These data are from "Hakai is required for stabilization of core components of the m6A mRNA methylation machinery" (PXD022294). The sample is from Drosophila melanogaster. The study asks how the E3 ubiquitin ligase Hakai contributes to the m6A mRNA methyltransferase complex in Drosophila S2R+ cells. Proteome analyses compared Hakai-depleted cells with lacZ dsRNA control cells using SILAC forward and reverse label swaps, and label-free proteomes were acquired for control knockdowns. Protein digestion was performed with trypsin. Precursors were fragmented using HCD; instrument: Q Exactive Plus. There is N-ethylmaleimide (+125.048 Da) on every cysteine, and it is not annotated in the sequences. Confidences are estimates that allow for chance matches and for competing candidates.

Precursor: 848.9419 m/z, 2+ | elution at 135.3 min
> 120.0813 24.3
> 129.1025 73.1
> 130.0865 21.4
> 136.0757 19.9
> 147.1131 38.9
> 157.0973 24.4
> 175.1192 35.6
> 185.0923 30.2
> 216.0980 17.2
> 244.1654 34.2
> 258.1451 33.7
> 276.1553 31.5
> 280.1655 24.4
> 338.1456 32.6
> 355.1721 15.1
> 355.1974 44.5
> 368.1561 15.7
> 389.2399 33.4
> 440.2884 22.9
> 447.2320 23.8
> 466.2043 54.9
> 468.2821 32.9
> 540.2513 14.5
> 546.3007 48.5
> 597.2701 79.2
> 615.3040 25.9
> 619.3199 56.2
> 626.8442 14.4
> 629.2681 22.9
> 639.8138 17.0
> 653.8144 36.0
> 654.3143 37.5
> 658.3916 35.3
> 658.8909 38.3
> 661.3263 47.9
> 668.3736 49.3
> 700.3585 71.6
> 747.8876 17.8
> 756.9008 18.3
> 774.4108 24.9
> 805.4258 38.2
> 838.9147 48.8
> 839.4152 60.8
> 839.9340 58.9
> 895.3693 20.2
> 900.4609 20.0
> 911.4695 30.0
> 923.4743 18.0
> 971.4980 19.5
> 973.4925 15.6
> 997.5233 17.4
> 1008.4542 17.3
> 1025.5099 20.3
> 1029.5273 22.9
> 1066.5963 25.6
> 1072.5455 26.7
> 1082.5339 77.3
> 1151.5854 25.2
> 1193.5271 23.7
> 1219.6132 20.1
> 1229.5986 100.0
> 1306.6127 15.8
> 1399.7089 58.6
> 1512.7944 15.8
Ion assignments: 175.1192 is y1 +R; 447.2320 is y4 +QSG; 546.3007 is y5 +V; 661.3263 is y6 +D; 774.4108 is y7 +I; 911.4695 is y8 +H; 1025.5099 is y9 +N; 1082.5339 is y10 +G; 1229.5986 is y11 +F; 615.3040 is y11^2+; 1399.7089 is y13 +GL; 700.3585 is y13^2+; 1512.7944 is y14 +I; 756.9008 is y14^2+; 805.4258 is y15^2+ +P; 185.0923 is b2 +SP; 355.1974 is b4 +IG; 468.2821 is b5 +L; 923.4743 is b9; 1151.5854 is b11 +ID; 747.8876 is y14-H2O^2+; 280.1655 is b3-H2O; 157.0973 is a2; 440.2884 is a5; 839.9340 is prec-H2O^2+; 216.0980 is int(QS); 120.0813 is imm(F)
Matches:
1. SPIGLFGNHIDVQSGR	99%
PTMs: none; Elemental formula: C74H117N23O23; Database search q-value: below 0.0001; Protein: alpha-1,2-Mannosidase (Edem1, M9PG98); Protein positions: 236-251; Measured neutral mass: 1695.869 Da; Order taken from the database: Q13-G15